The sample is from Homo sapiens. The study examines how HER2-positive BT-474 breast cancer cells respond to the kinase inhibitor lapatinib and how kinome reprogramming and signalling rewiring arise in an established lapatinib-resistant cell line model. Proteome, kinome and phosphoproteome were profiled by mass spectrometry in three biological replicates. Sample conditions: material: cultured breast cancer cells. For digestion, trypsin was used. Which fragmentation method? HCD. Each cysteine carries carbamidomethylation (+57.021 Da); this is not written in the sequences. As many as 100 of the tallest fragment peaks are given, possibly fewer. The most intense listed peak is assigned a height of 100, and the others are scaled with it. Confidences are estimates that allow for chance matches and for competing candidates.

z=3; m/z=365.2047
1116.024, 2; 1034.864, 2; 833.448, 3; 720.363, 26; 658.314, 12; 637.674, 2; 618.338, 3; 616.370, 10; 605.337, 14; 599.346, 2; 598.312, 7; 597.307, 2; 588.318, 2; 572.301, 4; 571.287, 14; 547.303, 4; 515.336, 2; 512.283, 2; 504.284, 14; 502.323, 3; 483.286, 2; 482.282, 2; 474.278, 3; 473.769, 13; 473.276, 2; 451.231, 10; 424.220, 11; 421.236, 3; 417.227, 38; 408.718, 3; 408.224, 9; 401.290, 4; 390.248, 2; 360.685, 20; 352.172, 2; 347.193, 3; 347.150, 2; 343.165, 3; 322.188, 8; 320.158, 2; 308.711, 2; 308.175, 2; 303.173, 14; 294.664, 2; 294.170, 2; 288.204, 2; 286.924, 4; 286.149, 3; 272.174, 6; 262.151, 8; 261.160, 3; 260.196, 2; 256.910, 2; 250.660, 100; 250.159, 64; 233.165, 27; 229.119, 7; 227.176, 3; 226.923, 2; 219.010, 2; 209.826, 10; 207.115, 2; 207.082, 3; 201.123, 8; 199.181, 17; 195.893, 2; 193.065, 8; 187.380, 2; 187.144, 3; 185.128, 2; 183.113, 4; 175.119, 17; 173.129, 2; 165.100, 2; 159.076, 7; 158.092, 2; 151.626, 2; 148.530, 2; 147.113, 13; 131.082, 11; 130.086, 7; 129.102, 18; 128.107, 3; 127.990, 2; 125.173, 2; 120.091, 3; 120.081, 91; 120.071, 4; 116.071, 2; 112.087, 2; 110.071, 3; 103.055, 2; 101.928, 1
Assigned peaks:
  175.119 y1
  262.151 y2
  390.248 y3
  504.284 y4
  605.337 y5
  303.173 y5^2
  720.363 y6
  360.685 y6^2
  833.448 y7
  417.227 y7^2
  473.769 y8^2
  261.160 b2
  158.092 y1-NH3
  294.170 y5-H2O^2
  352.172 y6-NH3^2
  408.718 y7-NH3^2
  233.165 a2
  547.303 prec^2
  199.181 int. LL-CO
  201.123 int. LD-CO
  227.176 int. LL
  229.119 int. LD
  112.087 imm(R-NH3)
  120.081 imm(F)
Sequence: FLLDTNKSR (confidence 99%)
Modified residues: none
Chemical formula: C48H80N14O15
Calculated monoisotopic mass: 1092.5928 Da
Share of listed intensity explained: 43%
Species: Homo sapiens
Neutral mass: 1092.592 Da